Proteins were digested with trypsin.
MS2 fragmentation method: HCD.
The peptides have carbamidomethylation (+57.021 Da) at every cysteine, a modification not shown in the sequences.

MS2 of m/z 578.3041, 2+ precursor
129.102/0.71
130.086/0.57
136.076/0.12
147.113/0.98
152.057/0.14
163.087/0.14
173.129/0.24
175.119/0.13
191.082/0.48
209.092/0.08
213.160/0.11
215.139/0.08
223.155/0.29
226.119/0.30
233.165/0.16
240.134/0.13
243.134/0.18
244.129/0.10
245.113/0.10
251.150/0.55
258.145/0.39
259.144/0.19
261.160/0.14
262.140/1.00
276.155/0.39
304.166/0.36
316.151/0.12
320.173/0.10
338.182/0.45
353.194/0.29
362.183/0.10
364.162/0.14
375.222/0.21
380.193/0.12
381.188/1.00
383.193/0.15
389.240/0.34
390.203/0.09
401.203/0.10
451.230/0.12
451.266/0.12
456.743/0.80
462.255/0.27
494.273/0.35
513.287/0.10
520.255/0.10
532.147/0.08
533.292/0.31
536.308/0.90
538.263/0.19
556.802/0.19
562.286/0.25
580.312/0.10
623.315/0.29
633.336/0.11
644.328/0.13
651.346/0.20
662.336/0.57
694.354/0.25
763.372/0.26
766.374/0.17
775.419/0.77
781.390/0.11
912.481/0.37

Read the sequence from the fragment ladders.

The precursor is at m/z 578.3041, its charge is 2+, and its neutral mass is 1154.594 Da.

y ions, from the C-terminus, starting at water plus a proton (19.018):
y1 147.113: +128.095 = K
y2 262.140: +115.027 = D
y3 375.222: +113.082 = L/I
y4 462.255: +87.033 = S
y5 533.292: +71.037 = A
y6 662.336: +129.044 = E
y7 775.419: +113.083 = L/I
y8 912.481: +137.062 = H
MH+ minus the last y ion: 243.12 = a gap (could be D + K, or G + W, or R + S, in either order)

Stepping through the b ions from the N-terminus, beginning from a proton (1.007):
b2 244.129: +243.122 = a gap (could be D + K, or R + S, in either order)
b3 381.188: +137.059 = H
b4 494.273: +113.085 = L/I
b5 623.315: +129.042 = E
b6 694.354: +71.039 = A
b7 781.390: +87.036 = S
Interval from the last b ion to the full peptide (MH+ less H2O): 356.20 = residues left unassigned

What the steps support is (243.122 Da)HLEASLDK; they leave the rest open. L is written for L/I.

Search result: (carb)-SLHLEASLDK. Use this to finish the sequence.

Gap 243.122 -> (carb)-SL (243.122)
Peptide mass: 1154.593 Da (calculated).

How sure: very strong, 99%
Peak annotations:
y2 262.140
b3 381.188
y1 147.113
y8++ 456.743
y7 775.419
y1-H2O 129.102
y6 662.336
y1-NH3 130.086
internal LH 251.150
y5-H2O++ 258.145
y8 912.481
b4 494.273
y5 533.292
b2-H2O 226.119
a3 353.194
b5 623.315
internal LH-CO 223.155
y4 462.255
b7-H2O 763.372
b6 694.354
y3 375.222
internal LE 243.134
y6-H2O 644.328
internal HLE 380.193
internal SLD 316.151
internal HLEA 451.230
b7 781.390
internal LEAS 401.203
b2 244.129
y2-NH3 245.113
internal HLE-H2O 362.183
y9++ 513.287
internal LE-CO 215.139